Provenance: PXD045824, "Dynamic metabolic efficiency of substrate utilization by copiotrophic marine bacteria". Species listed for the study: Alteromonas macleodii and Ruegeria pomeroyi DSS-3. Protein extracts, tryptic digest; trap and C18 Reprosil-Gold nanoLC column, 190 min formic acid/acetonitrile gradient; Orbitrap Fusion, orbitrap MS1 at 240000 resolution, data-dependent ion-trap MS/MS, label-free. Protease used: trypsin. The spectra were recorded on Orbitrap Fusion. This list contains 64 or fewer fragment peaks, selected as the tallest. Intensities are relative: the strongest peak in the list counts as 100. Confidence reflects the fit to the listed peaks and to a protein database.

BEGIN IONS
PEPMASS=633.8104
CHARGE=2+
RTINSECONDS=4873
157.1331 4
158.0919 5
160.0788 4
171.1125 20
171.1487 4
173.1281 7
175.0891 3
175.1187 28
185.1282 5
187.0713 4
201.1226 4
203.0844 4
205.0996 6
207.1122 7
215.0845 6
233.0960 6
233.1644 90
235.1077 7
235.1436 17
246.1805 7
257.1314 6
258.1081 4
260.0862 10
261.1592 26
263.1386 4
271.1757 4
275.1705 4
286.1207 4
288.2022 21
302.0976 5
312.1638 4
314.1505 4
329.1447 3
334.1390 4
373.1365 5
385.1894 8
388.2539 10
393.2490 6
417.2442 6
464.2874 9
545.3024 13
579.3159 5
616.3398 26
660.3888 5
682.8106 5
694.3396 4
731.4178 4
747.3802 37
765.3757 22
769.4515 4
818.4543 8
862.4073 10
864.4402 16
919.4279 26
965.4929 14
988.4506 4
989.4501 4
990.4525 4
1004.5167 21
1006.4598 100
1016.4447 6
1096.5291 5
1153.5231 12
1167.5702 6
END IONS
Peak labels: y1 = 175.1187 | y2 = 288.2022 | y3 = 417.2442 | y4 = 545.3024 | y5 = 616.3398 | y6 = 747.3802 | y7 = 862.4073 | y8 = 919.4279 | y9 = 1006.4598 | y10 = 1153.5231 | b2 = 261.1592 | y1-NH3 = 158.0919 | y2-NH3 = 271.1757 | y9-H2O = 988.4506 | a2 = 233.1644 | internal MA-CO = 175.0891 | internal MA = 203.0844 | internal FS-CO = 207.1122 | internal FS = 235.1077 | internal QE = 258.1081 | internal SGD = 260.0862 | internal AQE = 329.1447 | y9-H2O iso1 = 989.4501 | y9-H2O iso2 = 990.4525
Ranked matches: {"LFSGDMAQEIR": "99%"}
Molecular formula: C54H87N15O18S
Calculated monoisotopic mass: 1265.6074 Da
Error: -0.9 ppm
Taxon: Ruegeria pomeroyi
Neutral mass: 1265.606 Da
Residues whose order the peaks leave open: none
Probably co-isolated: VYGESAALFGPR/2 at m/z 633.83, with b2 = 263.1386 | y7 = 731.4178 | y8 = 818.4543 | y10 = 1004.5167 | y11 = 1167.5702